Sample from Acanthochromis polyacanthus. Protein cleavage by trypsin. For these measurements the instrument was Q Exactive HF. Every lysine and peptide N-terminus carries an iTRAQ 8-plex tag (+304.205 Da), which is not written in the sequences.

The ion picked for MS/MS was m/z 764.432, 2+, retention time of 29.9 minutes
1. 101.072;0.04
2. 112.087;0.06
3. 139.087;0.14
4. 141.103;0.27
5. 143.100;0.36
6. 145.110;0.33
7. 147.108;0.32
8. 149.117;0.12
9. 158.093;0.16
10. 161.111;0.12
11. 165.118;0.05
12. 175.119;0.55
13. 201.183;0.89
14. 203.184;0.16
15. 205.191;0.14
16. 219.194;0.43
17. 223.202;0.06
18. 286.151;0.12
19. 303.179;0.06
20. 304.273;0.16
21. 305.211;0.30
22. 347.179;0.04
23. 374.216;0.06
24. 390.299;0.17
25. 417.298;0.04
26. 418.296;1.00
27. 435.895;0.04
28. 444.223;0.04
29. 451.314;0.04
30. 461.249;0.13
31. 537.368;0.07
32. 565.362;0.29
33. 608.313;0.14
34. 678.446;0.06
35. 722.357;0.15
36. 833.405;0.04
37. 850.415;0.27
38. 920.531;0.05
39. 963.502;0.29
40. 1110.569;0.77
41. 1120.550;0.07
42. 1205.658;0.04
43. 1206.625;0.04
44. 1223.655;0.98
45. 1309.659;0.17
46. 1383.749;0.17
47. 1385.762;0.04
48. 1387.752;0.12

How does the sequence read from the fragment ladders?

Neutral mass 1526.849 Da (precursor m/z 764.432, 2+).

From a start of water plus a proton (19.018), the y ions read from the C-terminal end:
y1 175.119: +156.101 = R
y? 303.179: +128.060 = a gap consistent with Q, or A + G
y? 374.216: +71.037 = A
y? 461.249: +87.033 = S
y? 608.313: +147.064 = F
y? 722.357: +114.044 = N
y? 850.415: +128.058 = Q
y? 963.502: +113.087 = L/I
y? 1110.569: +147.067 = F
The whole peptide (MH+) lies 417.29 above the last y ion, matching L/I with the terminal +304.21

Reading from the N-terminal end, the b series starts at a proton (1.007):
b1 418.296: +417.289 = L/I with the terminal +304.21
b2 565.362: +147.066 = F
b3 678.446: +113.084 = L/I

These singly charged ions give only part of the sequence: LFLQNFSA(128.060 Da)R. Leu and Ile weigh the same, so both are written L.

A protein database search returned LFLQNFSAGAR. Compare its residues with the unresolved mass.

GA accounts for the 128.060 gap (calc. 128.059).
The peptide's calculated mass is 1526.851 Da.

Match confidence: high, 99%
Fragment assignments:
* 175.12 = y1
* 303.18 = y3
* 374.22 = y4
* 461.25 = y5
* 608.31 = y6
* 722.36 = y7
* 850.42 = y8
* 963.50 = y9
* 1110.57 = y10
* 418.30 = b1
* 565.36 = b2
* 678.45 = b3
* 158.09 = y1-NH3
* 286.15 = y3-NH3
* 444.22 = y5-NH3
* 390.30 = a1
* 537.37 = a2
* 101.07 = immonium Q
* 112.09 = immonium R-NH3
* 305.21 = cleaved tag